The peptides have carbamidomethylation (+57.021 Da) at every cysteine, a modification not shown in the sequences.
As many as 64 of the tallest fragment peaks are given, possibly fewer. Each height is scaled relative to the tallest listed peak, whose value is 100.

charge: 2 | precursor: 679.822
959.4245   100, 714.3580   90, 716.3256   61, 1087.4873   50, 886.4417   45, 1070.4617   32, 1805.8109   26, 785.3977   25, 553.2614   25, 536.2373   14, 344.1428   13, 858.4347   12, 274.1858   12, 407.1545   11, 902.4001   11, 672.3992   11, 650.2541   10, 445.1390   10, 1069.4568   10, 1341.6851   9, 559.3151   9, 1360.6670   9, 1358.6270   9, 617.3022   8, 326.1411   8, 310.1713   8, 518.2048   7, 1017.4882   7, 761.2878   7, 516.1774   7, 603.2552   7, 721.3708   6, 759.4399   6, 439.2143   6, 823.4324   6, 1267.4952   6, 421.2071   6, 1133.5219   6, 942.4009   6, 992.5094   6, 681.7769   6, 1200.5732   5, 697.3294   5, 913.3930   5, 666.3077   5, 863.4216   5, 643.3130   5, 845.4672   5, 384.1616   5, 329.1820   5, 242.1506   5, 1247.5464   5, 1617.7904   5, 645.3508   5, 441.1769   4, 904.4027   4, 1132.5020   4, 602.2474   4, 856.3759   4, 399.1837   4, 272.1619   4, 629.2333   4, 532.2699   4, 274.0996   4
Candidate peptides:
  SAIQGWYNEYK, almost certain
Modified residues: none; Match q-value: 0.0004; From protein: Cysteine-rich secretory protein 1 (Crisp1, Q03401); Observed mass: 1357.629 Da; Peptide ends: one end was not made by the enzyme
Matched peaks: 242.1506: int. IQ | 272.1619: b3 | 310.1713: y2 | 407.1545: int. YNE | 421.2071: y3-H2O | 439.2143: y3 | 536.2373: y4-NH3 | 553.2614: y4 | 643.3130: b6 | 716.3256: y5 | 902.4001: y6 | 942.4009: y7-NH3 | 959.4245: y7 | 1069.4568: y8-H2O | 1070.4617: y8-NH3 | 1087.4873: y8 | 1200.5732: y9

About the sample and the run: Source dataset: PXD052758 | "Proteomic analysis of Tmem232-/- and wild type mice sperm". This one is from Mus musculus. Sample conditions: material: sperm from caudal epididymis; time: 8 weeks old; multiplexed genotypes: Tmem232 knockout and wild type. Protease: trypsin. The instrument used was timsTOF Pro. Charge deconvolution was applied to those fragments whose charge was readable.